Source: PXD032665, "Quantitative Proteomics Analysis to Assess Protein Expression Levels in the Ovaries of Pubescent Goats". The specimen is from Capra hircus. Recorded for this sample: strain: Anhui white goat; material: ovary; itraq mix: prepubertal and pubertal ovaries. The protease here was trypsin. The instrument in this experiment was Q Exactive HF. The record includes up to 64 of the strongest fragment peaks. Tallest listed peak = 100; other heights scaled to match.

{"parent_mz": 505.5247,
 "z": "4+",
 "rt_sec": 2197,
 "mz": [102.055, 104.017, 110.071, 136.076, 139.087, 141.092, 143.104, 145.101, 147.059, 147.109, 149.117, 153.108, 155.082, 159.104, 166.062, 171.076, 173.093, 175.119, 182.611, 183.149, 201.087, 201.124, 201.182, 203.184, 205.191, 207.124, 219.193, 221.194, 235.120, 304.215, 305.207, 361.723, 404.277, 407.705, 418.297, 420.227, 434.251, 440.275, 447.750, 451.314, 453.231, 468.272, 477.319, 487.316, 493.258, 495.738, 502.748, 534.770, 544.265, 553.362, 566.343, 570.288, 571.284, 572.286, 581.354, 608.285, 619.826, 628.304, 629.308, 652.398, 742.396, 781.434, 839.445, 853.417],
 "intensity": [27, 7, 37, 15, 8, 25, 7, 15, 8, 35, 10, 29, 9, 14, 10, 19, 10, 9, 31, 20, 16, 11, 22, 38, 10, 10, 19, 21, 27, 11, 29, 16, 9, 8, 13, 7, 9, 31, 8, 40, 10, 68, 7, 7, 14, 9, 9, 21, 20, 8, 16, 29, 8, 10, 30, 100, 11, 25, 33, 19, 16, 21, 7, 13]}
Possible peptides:
- [+304.2054]-YLAEVAC[+71.0371]GDDRK[+304.2054], probability 90%
Error: -1.0 ppm; Share of listed intensity explained: 29%; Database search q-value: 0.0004; Measured neutral mass: 2018.070 Da
Peak assignments:
- y_1, 451.314
- y_2++, 304.215
- y_3++, 361.723
- y_5++, 447.750
- y_6++, 534.770
- y_7++, 570.288
- y_8++, 619.826
- b_1, 468.272
- b_2, 581.354
- b_3, 652.398
- b_4, 781.434
- a_1, 440.275
- a_2, 553.362
- imm. E, 102.055
- imm. Y, 136.076